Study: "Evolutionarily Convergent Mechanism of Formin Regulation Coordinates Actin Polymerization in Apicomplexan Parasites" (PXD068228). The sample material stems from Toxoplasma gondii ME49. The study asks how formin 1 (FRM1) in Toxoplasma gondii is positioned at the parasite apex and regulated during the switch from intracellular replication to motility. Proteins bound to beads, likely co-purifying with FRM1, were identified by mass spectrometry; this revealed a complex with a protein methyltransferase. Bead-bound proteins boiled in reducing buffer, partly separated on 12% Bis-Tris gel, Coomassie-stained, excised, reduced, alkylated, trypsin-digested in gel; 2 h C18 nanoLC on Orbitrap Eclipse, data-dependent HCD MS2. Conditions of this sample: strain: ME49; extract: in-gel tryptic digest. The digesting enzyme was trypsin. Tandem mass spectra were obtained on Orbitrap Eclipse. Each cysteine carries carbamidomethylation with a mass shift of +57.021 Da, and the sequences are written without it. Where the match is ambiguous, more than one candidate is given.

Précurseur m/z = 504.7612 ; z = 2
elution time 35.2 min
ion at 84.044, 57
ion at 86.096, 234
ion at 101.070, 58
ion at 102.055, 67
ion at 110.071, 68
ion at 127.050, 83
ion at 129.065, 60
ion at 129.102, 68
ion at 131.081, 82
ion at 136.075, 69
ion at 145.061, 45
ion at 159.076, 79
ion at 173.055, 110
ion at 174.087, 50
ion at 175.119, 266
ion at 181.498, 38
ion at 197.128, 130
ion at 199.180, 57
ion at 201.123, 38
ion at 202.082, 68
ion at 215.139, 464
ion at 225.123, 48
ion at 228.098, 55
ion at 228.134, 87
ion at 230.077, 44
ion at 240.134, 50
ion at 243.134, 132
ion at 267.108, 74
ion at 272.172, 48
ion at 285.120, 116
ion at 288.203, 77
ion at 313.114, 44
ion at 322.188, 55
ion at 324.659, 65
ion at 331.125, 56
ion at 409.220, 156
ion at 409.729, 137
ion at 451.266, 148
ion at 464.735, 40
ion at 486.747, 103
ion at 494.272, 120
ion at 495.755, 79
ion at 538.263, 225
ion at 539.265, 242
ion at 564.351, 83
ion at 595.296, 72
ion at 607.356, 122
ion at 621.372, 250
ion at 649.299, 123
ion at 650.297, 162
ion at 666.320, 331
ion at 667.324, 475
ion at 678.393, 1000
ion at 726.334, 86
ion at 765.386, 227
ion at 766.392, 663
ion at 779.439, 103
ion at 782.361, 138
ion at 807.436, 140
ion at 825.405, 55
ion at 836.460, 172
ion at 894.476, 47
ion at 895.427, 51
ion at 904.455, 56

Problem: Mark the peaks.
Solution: y1 175.119 | y2 288.203 | y3 451.266 | y4 564.351 | y5 621.372 | y6 678.393 | y7 779.439 | y8 836.460 | b2 173.055 | b3 230.077 | b4 331.125 | y8-H2O++ 409.729 | b4-H2O 313.114 | a2 145.061 | a3 202.082 | p-H2O++ 495.755 | internal GGL 228.134 | immonium L/I 86.096 | immonium Y 136.075

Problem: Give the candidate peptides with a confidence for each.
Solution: GDGTGGLYIR
Est. probability: 99%
Alternatives: none close
Probably co-isolated: EIVQESFR, 2+, precursor 504.26. Ions: b2 243.134 | y2 322.188 | y3 409.220 | y4 538.263 | y5 666.320 | y6 765.386